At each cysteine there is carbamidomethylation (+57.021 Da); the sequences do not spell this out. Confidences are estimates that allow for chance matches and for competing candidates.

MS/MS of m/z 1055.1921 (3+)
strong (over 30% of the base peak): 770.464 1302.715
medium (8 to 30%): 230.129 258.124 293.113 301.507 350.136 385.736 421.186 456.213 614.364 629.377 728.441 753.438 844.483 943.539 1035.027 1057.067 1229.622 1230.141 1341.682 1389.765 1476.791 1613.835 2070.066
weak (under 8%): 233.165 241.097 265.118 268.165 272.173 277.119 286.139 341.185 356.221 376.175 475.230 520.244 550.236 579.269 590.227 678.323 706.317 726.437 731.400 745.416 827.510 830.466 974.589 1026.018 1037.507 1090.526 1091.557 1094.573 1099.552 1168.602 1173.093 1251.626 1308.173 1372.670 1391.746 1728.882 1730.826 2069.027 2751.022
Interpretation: WAYEGVIFEPSGVDHSSPGSSFVVGGQIVR
Estimated confidence: 99%
Mods: none; Chemical formula: C144H211N37O44; Calculated monoisotopic mass: 3162.5411 Da; Error: +4.2 ppm; Share of listed intensity explained: 43%; Bonds covered: 16 of 29; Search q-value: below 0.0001; Measured neutral mass: 3162.554 Da; Residues the ladder does not order: W1-A2, G5-V6, P10-V13, P18-S21, G25-R30
Fragment assignments:
a2	230.13
b2	258.12
int. EGV	286.14
int. PSGV	341.19
int. YEG	350.14
b3	421.19
int. PSGVD	456.21
b4	550.24
y6	629.38
a6	678.32
b6	706.32
y7	728.44
y8	827.51
y9	974.59
y21-H2O 2+	1026.02
y21 2+	1035.03
y22-H2O 2+	1090.53
y22 2+	1099.55
y23 2+	1173.09
y24 2+	1229.62
y13	1302.72
y14	1389.77
y15	1476.79
y16	1613.84
y17	1728.88
y21	2069.03
Probable second peptide in the scan: LLELFEVVGPEDPRVTAAR (2+), giving b3 356.22, b6 745.42, y7 770.46, b7 844.48, y11 1168.60

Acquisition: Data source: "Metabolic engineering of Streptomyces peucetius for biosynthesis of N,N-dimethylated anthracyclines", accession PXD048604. Species: Streptomyces peucetius subsp. caesius. Proteins were proteolysed with trypsin. The fragmentation method was HCD, and the measurements were made on Q Exactive HF.